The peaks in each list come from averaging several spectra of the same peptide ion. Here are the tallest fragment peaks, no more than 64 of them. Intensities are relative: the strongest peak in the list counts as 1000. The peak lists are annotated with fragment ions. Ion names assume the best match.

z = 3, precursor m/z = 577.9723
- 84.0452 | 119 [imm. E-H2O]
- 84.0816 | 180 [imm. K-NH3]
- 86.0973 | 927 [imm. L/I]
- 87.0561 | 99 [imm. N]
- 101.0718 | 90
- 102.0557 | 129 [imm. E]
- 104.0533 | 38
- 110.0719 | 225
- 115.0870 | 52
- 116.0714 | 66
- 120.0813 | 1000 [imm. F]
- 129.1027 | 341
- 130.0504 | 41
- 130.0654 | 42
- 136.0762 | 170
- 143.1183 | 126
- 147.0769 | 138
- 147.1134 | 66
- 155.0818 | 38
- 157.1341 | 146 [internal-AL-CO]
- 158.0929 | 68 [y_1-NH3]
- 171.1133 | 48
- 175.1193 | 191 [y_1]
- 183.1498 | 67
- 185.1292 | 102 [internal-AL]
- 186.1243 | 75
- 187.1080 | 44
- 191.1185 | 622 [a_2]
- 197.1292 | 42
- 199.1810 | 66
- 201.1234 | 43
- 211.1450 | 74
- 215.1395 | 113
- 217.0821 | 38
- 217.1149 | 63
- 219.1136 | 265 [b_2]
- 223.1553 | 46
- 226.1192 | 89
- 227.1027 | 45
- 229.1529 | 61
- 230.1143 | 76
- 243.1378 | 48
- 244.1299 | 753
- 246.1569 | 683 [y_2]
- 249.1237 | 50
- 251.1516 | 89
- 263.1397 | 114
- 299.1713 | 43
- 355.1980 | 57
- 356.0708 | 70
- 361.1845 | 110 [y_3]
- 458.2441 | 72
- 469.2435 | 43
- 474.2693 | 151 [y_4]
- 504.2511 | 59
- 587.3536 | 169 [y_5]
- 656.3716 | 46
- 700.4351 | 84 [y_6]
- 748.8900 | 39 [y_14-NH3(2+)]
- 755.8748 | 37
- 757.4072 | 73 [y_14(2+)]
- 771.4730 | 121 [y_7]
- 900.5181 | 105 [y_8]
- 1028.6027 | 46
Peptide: AFADNANKEALLLDAR
Confidence: almost certain, 99%
Next best: none
Elemental formula: C75H122N22O25
Matched intensity: 58%
Bond coverage: 9 of 15

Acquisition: This sample is of Escherichia coli origin. The technique used to fragment the peptides was HCD.